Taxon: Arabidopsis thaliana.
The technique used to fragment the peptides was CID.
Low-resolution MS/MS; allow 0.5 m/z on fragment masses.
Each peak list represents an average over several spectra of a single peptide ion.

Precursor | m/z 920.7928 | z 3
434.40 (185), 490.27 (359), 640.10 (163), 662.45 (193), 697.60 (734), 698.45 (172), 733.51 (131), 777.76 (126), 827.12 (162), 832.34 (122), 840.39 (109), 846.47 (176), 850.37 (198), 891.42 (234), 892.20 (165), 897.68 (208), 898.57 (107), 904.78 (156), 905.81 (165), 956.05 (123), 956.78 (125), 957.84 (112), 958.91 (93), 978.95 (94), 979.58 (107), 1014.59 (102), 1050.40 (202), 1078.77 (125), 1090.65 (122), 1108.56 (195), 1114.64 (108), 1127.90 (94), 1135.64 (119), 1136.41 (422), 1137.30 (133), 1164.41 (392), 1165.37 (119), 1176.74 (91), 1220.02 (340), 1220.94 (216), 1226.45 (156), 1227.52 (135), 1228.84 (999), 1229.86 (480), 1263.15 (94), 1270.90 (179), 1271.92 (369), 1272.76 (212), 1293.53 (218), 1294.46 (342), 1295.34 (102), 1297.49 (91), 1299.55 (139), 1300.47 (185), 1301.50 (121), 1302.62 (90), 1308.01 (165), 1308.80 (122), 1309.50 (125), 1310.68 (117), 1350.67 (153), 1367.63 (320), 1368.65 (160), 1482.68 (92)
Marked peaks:
b1 434.40
y4 490.27
b6++ 640.10
b3 662.45
b7++ 697.60
b4 733.51
b8++ 777.76
b9++ 827.12
y7-H2O 832.34
b5 846.47
y7 850.37
b10++ 891.42
b11++ 956.05
y8 979.58
y14++ 1014.59
y15++ 1050.40
b13++ 1078.77
y9 1108.56
y16++ 1114.64
b14++ 1136.41
y17++ 1164.41
y11 1367.63
y11 13C 1368.65
y12 1482.68
Candidate peptides:
  [iTRAQ8plex]-EVEAIK[iTRAQ8plex]DC[Carbamidomethyl]VEEMNDTVDR [99%]
Chemical formula: C100[13C]14H190N30[15N]2O42S2 | Residues the ladder does not order: M12-N13, T15-R18